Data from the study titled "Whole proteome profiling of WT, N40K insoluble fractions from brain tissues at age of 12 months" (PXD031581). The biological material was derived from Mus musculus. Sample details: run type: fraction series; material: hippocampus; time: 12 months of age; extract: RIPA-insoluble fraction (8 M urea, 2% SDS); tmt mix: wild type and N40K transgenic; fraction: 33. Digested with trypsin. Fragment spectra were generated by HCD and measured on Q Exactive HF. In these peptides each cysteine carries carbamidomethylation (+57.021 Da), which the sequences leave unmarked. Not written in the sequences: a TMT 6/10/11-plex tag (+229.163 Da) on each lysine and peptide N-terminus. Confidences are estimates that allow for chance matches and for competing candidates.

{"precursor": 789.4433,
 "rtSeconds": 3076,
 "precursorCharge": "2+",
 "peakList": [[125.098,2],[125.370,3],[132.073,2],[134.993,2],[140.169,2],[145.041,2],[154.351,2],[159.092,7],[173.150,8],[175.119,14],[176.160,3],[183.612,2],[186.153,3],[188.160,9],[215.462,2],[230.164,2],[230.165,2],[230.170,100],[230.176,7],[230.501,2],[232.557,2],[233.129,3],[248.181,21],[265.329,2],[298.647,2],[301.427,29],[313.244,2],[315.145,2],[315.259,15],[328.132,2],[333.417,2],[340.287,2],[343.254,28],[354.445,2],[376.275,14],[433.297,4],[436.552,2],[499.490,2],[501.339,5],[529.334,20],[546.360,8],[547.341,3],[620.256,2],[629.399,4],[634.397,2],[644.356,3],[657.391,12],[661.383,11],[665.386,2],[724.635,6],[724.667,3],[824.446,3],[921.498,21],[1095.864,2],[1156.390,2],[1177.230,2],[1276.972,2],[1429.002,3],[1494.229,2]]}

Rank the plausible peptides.
LWQPYNNGK (99%)

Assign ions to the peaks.
m/z 376.275: y1
m/z 433.297: y2
m/z 547.341: y3
m/z 661.383: y4
m/z 824.446: y5
m/z 921.498: y6
m/z 343.254: b1
m/z 529.334: b2
m/z 657.391: b3
m/z 644.356: y4-17
m/z 315.259: a1
m/z 501.339: a2
m/z 629.399: a3
m/z 159.092: imm(W)
m/z 230.170: tag ion

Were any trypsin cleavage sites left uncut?
None were missed.

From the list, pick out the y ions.
y1, y2, y3, y4, y5 and y6.